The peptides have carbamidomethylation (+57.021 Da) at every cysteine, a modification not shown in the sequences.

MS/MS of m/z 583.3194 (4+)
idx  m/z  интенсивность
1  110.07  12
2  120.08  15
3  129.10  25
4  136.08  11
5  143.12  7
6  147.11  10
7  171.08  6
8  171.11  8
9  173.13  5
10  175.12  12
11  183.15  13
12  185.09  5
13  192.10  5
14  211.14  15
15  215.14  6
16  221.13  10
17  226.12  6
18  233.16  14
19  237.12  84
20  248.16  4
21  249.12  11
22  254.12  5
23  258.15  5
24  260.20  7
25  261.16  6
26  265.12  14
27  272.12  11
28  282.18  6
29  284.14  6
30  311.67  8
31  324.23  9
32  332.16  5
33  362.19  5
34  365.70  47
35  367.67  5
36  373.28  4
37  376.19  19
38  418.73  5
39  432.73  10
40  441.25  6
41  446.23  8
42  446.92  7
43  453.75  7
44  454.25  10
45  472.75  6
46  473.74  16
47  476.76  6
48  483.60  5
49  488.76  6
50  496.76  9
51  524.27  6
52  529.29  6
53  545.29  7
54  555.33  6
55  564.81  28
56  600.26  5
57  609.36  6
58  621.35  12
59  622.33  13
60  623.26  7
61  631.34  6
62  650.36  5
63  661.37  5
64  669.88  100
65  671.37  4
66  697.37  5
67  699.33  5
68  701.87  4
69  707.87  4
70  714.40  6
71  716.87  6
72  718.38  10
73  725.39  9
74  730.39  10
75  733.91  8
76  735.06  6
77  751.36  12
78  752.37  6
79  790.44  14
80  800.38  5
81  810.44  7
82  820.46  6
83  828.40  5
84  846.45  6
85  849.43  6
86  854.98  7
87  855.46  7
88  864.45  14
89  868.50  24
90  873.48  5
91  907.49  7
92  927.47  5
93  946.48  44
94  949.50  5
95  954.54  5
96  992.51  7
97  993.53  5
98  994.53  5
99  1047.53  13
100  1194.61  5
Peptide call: KLDAGHELQPLAIVDQRPSSR
Confidence: firm
Mods: none; Elemental formula: C100H168N32O32; Calculated monoisotopic mass: 2329.2502 Da; Cleavages seen: 12 of 20; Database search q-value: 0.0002; Neutral mass: 2329.248 Da
Peak annotations:
- H immonium, 110.07
- y1, 175.12
- internal-PSS, 272.12
- internal-PLA, 282.18
- b6²⁺, 311.67
- y3-NH3, 332.16
- y6²⁺, 365.70
- b7-NH3²⁺, 367.67
- b7²⁺, 376.19
- b8²⁺, 432.73
- y4, 446.23
- y12³⁺, 446.92
- y8²⁺, 472.75
- b9²⁺, 496.76
- y9²⁺, 529.29
- b10²⁺, 545.29
- y10²⁺, 564.81
- internal-PLAIVD, 609.36
- y11²⁺, 621.35
- b6, 622.33
- b18³⁺, 661.37
- y12²⁺, 669.88
- y13-NH3²⁺, 725.39
- y6, 730.39
- y13²⁺, 733.91
- y14²⁺, 790.44
- y7-NH3, 828.40
- b8-H2O, 846.45
- y15²⁺, 854.98
- b8, 864.45
- y8-NH3, 927.47
- b9, 992.51

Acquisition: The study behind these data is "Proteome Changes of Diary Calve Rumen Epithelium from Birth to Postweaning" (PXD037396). The sample under study is from Bos taurus. Proteins were proteolysed with trypsin. Recorded with HCD fragmentation (instrument: Q Exactive HF).